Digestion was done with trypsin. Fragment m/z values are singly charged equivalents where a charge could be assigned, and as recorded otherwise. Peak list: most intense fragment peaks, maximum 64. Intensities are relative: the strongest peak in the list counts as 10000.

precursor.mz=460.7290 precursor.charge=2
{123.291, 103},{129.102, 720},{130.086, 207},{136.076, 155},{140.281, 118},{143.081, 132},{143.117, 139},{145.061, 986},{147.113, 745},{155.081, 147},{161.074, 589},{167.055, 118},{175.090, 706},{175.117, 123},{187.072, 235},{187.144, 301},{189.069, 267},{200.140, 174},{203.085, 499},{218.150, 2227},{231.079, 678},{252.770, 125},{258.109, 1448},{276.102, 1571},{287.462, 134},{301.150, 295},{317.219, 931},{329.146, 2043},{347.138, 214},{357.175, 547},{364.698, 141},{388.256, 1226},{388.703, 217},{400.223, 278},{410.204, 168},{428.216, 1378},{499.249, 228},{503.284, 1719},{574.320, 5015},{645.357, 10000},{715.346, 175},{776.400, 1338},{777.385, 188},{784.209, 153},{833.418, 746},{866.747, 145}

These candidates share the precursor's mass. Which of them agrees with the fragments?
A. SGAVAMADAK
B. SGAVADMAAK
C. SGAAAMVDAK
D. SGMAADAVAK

It's D: SGMAADAVAK.

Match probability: 0.99
Peak assignments:
147.113	y1
218.150	y2
317.219	y3
388.256	y4
503.284	y5
574.320	y6
645.357	y7
776.400	y8
388.703	y8(2+)
833.418	y9
145.061	b2
276.102	b3
347.138	b4
129.102	y1-H2O
130.086	y1-NH3
200.140	y2-H2O
143.081	AA internal
161.074	GM-CO internal
175.090	MA-CO internal
187.072	AD internal
189.069	GM internal
203.085	MA internal
258.109	AAD internal
329.146	AADA internal
357.175	ADAV internal